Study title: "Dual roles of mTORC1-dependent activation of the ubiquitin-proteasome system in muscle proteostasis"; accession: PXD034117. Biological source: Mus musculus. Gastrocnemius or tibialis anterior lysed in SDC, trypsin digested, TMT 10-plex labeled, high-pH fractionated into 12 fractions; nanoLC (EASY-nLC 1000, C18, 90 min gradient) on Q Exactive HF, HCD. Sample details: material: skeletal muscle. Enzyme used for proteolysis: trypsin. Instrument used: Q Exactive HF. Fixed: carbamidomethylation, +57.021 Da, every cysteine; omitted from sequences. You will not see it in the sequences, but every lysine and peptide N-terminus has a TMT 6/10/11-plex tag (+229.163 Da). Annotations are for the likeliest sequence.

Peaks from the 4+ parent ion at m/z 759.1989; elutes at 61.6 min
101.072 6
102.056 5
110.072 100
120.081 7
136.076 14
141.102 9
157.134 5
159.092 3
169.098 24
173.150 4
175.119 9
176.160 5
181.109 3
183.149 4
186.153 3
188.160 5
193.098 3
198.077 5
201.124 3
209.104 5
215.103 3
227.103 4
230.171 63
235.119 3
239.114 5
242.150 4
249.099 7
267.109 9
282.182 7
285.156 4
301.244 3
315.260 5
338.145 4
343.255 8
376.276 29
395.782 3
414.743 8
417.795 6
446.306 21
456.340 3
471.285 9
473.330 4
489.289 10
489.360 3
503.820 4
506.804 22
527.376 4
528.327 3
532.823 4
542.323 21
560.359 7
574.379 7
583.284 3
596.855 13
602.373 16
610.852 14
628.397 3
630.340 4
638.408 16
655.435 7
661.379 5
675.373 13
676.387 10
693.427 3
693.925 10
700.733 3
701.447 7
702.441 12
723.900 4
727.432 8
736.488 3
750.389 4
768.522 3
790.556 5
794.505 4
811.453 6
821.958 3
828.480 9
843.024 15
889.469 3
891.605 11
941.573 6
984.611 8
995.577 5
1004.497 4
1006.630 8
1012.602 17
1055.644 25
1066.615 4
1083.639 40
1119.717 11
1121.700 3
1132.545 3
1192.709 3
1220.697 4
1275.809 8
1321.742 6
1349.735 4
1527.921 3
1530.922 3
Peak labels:
imm(Q): 101.072
imm(E): 102.056
imm(H): 110.072
int(PA-CO): 141.102
int(PA): 169.098
int(AH-CO): 181.109
int(AH): 209.104
int(EP): 227.103
intact tag: 230.171
int(HE-CO): 239.114
int(IQ): 242.150
int(HE-H2O): 249.099
int(HE): 267.109
int(PAI): 282.182
int(QGV): 285.156
int(AHE): 338.145
y1: 376.276
y3(2+): 395.782
b5(2+): 414.743
y4(2+): 446.306
b6(2+): 471.285
y5(2+): 503.820
b7(2+): 506.804
b8(2+): 542.323
y6(2+): 560.359
b9(2+): 610.852
b3: 628.397
y8(2+): 638.408
b10(2+): 675.373
y9-H2O(2+): 693.427
y9-NH3(2+): 693.925
y9(2+): 702.441
b11(2+): 723.900
y3: 790.556
b5-NH3: 811.453
b5: 828.480
y12(2+): 843.024
y4: 891.605
b6: 941.573
a7: 984.611
b7-NH3: 995.577
y5: 1006.630
b7: 1012.602
a8: 1055.644
b8-NH3: 1066.615
b8: 1083.639
y6: 1119.717
a9: 1192.709
b9: 1220.697
y8: 1275.809
a10: 1321.742
b10: 1349.735
Sequence: RLEAELAAHEPAIQGVLDTGKK
Posterior probability: 99%
Mods: only the fixed ones
Formula: C126[13C]12H232N33[15N]3O39
Calculated mass: 3032.7591 Da
Error: +2.4 ppm
Share of listed intensity explained: 73%
Bonds covered: 15 of 21
Protein: Spectrin alpha chain, non-erythrocytic 1 (Sptan1, P16546)